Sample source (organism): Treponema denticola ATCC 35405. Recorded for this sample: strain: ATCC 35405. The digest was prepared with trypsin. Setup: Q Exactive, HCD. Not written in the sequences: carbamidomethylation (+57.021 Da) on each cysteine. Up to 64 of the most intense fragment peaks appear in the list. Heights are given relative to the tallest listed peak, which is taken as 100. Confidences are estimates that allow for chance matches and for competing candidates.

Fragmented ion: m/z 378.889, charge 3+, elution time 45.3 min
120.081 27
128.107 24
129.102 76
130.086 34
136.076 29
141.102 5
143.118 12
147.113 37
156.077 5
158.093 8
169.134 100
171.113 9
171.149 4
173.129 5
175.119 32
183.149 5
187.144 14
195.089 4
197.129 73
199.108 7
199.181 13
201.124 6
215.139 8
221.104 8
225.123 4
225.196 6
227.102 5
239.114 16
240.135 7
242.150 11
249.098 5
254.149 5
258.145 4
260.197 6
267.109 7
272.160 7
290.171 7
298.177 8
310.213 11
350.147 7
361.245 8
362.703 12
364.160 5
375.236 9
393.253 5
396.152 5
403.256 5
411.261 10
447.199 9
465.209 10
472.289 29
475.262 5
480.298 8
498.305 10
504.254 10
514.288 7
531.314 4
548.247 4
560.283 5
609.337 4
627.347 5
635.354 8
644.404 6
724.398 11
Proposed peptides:
1. (+26.02)-LGITPEHTIK: 0.85
Modifications: an acetaldehyde adduct on the N-terminus
Theoretical neutral mass: 1133.6445 Da
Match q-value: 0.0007
Measured neutral mass: 1133.645 Da
Explained peaks: 129.10 y1-H2O, 130.09 y1-NH3, 147.11 y1, 169.13 a2, 197.13 b2, 254.15 internal-GIT-H2O, 260.20 y2, 272.16 internal-GIT, 310.21 b3, 361.25 y3, 362.70 y6++, 364.16 internal-PEH, 393.25 b4-H2O, 411.26 b4, 465.21 internal-TPEH, 480.30 y4-H2O, 498.31 y4, 609.34 y5-H2O, 627.35 y5, 724.40 y6